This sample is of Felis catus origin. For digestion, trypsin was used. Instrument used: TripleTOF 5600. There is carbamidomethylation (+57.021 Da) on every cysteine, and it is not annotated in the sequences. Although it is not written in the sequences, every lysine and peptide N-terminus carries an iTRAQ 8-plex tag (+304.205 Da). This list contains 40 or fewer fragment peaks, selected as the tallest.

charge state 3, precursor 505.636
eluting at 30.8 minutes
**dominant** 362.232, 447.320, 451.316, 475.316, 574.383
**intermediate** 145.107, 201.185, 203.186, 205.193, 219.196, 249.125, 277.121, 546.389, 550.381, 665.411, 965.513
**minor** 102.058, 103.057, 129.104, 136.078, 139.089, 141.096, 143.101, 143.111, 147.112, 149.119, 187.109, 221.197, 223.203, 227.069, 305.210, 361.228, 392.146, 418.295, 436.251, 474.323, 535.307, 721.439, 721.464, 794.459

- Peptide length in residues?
  The peptide has 8 residues.

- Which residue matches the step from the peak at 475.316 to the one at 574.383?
  The gap equals 99.067 and corresponds to valine (V), which has a residue mass of 99.068.

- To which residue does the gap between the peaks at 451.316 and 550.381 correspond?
  With a residue mass of 99.068, valine (V) matches the gap of 99.065.

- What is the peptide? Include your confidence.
    GIVFEDVK, near certain

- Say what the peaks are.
  tag ion = 305.210 | b1 = 362.232 | internal-FED = 392.146 | a2 = 447.320 | y1 = 451.316 | b2 = 475.316 | a3 = 546.389 | y2 = 550.381 | b3 = 574.383 | y3 = 665.411 | y4 = 794.459 | b6 = 965.513

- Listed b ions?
  b1, b2, b3 and b6.

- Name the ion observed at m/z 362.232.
  Ion: b1. m/z: 362.232. Corresponds to the first residue (G), charge 1+.

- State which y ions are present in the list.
  y1, y2, y3 and y4.

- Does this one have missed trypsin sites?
  No, none.